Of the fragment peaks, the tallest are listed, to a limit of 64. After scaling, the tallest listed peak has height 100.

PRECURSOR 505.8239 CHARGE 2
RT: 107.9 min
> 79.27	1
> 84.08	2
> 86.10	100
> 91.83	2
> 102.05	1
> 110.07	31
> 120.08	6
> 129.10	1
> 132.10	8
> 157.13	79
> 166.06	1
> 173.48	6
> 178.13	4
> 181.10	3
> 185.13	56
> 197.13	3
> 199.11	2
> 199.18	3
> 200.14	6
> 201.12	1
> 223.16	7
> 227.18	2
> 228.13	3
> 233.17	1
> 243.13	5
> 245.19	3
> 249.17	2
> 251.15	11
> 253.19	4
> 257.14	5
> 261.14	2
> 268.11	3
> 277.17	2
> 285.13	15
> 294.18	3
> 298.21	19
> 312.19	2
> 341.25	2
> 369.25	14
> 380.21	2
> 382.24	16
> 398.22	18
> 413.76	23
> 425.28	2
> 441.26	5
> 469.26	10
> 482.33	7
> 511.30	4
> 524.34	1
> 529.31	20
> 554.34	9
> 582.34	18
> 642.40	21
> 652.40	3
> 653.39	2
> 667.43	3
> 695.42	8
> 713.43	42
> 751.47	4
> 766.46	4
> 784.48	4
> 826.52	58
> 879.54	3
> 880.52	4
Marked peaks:
132.10,y1
245.19,y2
382.24,y3
529.31,y4
642.40,y5
713.43,y6
826.52,y7
413.76,y7^2+
185.13,b2
298.21,b3
369.25,b4
482.33,b5
766.46,b7
879.54,b8
227.18,y2-18
511.30,y4-18
157.13,a2
341.25,a4
223.16,int. HL-28
251.15,int. HL
257.14,int. FH-28
285.13,int. FH
398.22,int. LFH
469.26,int. ALFH
86.10,L/I immonium
110.07,H immonium
120.08,F immonium
Putative peptide: AIIALFHLL
Certainty: high
Could also be: -
Mass error: +0.8 ppm
Bond coverage: 7 of 8
Protein's organism: Homo sapiens
Neutral mass: 1009.633 Da

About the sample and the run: The analysed material came from Homo sapiens. Experimental condition: run type: fraction series; strain: SK-N-MC expressing HLA-A*02:01; material: cells; health: Ewing sarcoma; treatment: interferon gamma; dose: 100 IU/mL; time: 24 h; extract: HLA class I peptides (bb7.2 immunoprecipitation); fraction: 9. Undigested sample; no protease applied. Acquired on Orbitrap Fusion with HCD.